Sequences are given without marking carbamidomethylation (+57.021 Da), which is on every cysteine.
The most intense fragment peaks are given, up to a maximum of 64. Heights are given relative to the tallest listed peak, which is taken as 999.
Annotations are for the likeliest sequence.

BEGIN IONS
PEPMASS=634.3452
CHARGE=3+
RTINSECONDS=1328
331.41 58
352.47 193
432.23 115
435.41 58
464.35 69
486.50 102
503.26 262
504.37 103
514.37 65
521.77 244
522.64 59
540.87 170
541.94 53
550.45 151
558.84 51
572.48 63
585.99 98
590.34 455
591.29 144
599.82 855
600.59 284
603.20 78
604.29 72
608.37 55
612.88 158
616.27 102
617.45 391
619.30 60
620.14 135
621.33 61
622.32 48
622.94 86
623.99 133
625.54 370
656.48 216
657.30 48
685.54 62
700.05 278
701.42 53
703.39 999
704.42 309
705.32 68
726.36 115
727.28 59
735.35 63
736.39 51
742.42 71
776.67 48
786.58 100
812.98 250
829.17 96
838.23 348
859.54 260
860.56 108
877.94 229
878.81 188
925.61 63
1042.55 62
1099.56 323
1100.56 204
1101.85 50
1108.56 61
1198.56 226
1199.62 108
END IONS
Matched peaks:
y7 703.39
b12++ 599.82
y6 590.34
y17++ 838.23
b11 1099.56
y7 isotope 704.42
b14++ 700.05
y5 503.26
y9 859.54
b10++ 521.77
b18++ 877.94
b12 1198.56
b13++ 656.48
b11 isotope 1100.56
y7++ 352.47
b11++ 550.45
y6 isotope 591.29
y4 432.23
b15-H2O++ 726.36
y9 isotope 860.56
b12 isotope 1199.62
y5 isotope 504.37
b9++ 486.50
b7 742.42
b15++ 735.35
b10 1042.55
Possible identities:
1) IIDATDINDAGVISATALK, 99%
Calculated mass: 1900.0153 Da
Explained intensity: 62%
Backbone bonds with an ion: 10 of 18
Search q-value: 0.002
Precursor neutral mass: 1900.014 Da
Order not fixed by the main ion series: D3-I7, N8-D9, T16-L18

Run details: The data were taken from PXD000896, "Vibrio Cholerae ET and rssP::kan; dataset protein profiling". Species of origin: Vibrio cholerae. Experimental condition: strain: N16961 (El Tor O1); material: culture supernatant; genotype: rssP::kan (rhombosortase VC1981 insertion mutant); medium: LB broth; fraction: gel segment 10. Protease used: trypsin. The instrument used was LTQ Orbitrap Velos. Low-resolution MS/MS; allow 0.5 m/z on fragment masses.